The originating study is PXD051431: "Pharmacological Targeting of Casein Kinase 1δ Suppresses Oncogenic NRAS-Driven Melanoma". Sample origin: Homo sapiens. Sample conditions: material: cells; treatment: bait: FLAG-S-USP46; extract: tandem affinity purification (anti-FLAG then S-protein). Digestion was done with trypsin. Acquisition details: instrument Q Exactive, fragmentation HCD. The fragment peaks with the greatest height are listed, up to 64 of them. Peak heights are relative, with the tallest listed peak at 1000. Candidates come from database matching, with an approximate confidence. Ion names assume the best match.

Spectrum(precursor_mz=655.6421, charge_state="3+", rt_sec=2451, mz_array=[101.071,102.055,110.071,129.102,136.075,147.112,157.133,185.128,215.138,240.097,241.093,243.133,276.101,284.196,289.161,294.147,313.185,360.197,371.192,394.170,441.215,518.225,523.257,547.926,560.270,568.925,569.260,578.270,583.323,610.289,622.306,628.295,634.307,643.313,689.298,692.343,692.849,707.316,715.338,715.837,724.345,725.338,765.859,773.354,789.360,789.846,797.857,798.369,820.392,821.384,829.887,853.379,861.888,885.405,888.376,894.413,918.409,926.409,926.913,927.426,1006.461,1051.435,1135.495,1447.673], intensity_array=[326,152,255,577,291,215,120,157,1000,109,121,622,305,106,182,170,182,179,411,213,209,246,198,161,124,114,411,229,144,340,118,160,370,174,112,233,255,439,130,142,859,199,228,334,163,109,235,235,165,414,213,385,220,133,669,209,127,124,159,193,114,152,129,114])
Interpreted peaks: y1 = 147.112, y2 = 294.147, y3 = 441.215, y4 = 578.270, y5 = 707.316, y6 = 820.392, y8 = 1006.461, y9 = 1135.495, y12 = 1447.673, y12++ = 724.345, y13++ = 797.857, y14++ = 861.888, y15++ = 926.409, b2 = 243.133, b3 = 371.192, b4 = 518.225, y1-H2O = 129.102, y5-CH4SO = 643.313, y5-H2O = 689.298, y12-CH4SO++ = 692.343, y12-H2O++ = 715.338, y12-NH3++ = 715.837, y13-CH4SO++ = 765.859, y13-NH3++ = 789.360, y14-CH4SO++ = 829.887, y14-NH3++ = 853.379, y15-CH4SO++ = 894.413, a2 = 215.138, p-CH4SO+++ = 634.307, int. AI-CO = 157.133, int. AI = 185.128, int. QM[Oxidation] = 276.101, int. PSK = 313.185, Q immonium = 101.071, E immonium = 102.055, H immonium = 110.071, y12-CH4SO++ 13C = 692.849, y15++ 13C = 926.913
Call: LEQM[Oxidation]PSKEDAIEHFM[Oxidation]K (almost certain)
Modifications: oxidation on M4 and oxidation on M15
Error: +1.3 ppm
Bonds covered: 12 of 15
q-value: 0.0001
Protein: Poly [ADP-ribose] polymerase 1 (PARP1, P09874)
Residues: 601-616
Species: Homo sapiens
Precursor neutral mass: 1963.904 Da